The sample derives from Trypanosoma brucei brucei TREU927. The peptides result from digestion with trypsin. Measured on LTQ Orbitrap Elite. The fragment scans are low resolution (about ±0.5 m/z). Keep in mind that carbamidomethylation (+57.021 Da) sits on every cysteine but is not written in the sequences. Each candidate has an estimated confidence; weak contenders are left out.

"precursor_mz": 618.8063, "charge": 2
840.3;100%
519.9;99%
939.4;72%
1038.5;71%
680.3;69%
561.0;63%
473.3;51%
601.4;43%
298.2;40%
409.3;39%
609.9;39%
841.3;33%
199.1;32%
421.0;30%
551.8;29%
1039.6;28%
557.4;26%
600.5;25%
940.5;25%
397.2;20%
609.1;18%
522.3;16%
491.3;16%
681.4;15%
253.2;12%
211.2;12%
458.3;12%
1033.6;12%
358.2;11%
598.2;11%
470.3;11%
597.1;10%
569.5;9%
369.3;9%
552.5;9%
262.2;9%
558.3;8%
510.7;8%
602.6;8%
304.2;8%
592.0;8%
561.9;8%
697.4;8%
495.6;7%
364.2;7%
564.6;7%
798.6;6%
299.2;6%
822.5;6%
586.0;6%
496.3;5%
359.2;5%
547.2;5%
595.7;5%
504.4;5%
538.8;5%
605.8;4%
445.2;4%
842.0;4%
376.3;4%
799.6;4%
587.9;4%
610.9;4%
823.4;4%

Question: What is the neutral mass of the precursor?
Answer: 1235.598 Da, calculated as (m/z − 1.00728) × 2.

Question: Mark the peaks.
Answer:
y3 364.2
y5 522.3
y7 680.3
y8 840.3
y9 939.4
y9^2 470.3
y10 1038.5
y10^2 519.9
y11^2 569.5
b2 199.1
b3 298.2
b4 397.2
b5 557.4
b10 1033.6
y5-18 504.4
y8-18 822.5
b7-18 697.4
b8-18 798.6
a4 369.3
y4 or y8^2 421.0
prec-18^2 609.9
b5 isotope 558.3
y7 isotope 681.4
b8-18 isotope 799.6
y8 isotope 841.3
y9 isotope 940.5
y10 isotope 1039.6

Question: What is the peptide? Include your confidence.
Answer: VVVVCGTTGCGK (confidence 0.99)

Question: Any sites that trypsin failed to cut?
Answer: Zero missed sites.

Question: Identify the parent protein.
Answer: RNA helicase (Tb04.2H8.840, Q583X9), residues 568 to 579.

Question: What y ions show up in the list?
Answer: y3, y5, y7, y8, y9, y10 and y11.

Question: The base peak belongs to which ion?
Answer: The peak at m/z 840.3 belongs to y8, i.e. the last 8 residues (CGTTGCGK), charge 1+.